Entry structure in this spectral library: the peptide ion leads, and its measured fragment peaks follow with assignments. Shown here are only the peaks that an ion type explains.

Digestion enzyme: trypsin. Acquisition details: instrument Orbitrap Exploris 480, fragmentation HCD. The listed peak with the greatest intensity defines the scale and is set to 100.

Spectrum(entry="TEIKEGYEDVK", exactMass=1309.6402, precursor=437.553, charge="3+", mz=np.array([967.481,839.378,821.371,710.334,596.293,532.268,490.253,484.237,246.181,231.097,203.102,147.112,136.076,130.086,129.102,102.055]), rel=np.array([7,28,7,12,24,10,8,14,41,20,41,55,13,25,100,16]), ion=["y8","y7","y7-H2O","y6","y10-H2O++","y9-NH3++","y4","y8++","y2","b2","a2","y1","imm. Y","y1-NH3","y1-H2O","imm. E"])
Confidence: high

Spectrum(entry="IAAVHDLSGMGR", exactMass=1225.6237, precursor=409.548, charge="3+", mz=np.array([872.404,735.345,620.316,521.757,507.235,486.246,436.705,185.128,175.118,158.093,157.133,110.071,104.053]), rel=np.array([15,33,17,11,13,9,52,13,30,8,21,30,100]), ion=["y8","y7","y6","y10++","y5","y9++","y8++","b2","y1","y1-NH3","a2","imm. H","imm. M"])
Confidence: high

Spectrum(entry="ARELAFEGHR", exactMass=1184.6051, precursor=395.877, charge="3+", mz=np.array([688.378,645.309,541.309,498.241,480.228,470.274,369.200,357.185,240.619,175.119,120.081,110.071,102.055]), rel=np.array([15,15,49,28,11,16,37,9,8,38,100,26,28]), ion=["b6","y5","b5","y4","y4-H2O","b4","y3","b3","y4-H2O++","y1","imm. F","imm. H","imm. E"])
Confidence: high